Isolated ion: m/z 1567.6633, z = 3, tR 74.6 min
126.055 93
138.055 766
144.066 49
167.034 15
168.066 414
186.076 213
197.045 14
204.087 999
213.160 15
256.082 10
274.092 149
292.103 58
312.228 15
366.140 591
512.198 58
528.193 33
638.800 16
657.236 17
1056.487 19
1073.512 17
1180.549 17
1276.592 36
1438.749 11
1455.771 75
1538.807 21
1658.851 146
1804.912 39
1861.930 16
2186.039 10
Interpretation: VLVAPPSEEANTTK carrying about 3244 Da of N-glycan of unsettled composition, taking the precursor as the M+1 isotope peak (0.90)
Measured neutral mass: 4699.968 Da
Fragment annotation:
* 138.055 = HexNAc fragment
* 144.066 = HexNAc fragment
* 168.066 = HexNAc-2H2O
* 186.076 = HexNAc-H2O
* 204.087 = HexNAc
* 213.160 = b2
* 274.092 = NeuAc-H2O
* 292.103 = NeuAc
* 312.228 = b3
* 366.140 = HexHexNAc
* 512.198 = HexHexNAcFuc
* 528.193 = Hex2HexNAc
* 657.236 = HexHexNAcNeuAc
* 1056.487 = y10-17
* 1073.512 = y10
* 1455.771 = Y0
* 1658.851 = Y1
* 1804.912 = Y1+Fuc
* 1861.930 = Y2
* 2186.039 = Y4

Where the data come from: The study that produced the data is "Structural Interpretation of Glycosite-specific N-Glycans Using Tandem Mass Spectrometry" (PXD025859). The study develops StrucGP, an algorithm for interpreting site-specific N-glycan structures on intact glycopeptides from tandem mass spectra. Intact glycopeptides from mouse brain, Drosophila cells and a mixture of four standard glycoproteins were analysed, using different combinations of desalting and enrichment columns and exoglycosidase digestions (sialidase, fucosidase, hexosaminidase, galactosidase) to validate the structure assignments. Conditions of this sample: organism: Mus musculus; material: brain; treatment: untreated; extract: C18 desalting, MAX then HILIC glycopeptide enrichment. Digestion of the proteins employed trypsin. MS instrument: Orbitrap Fusion Lumos | fragmentation: HCD.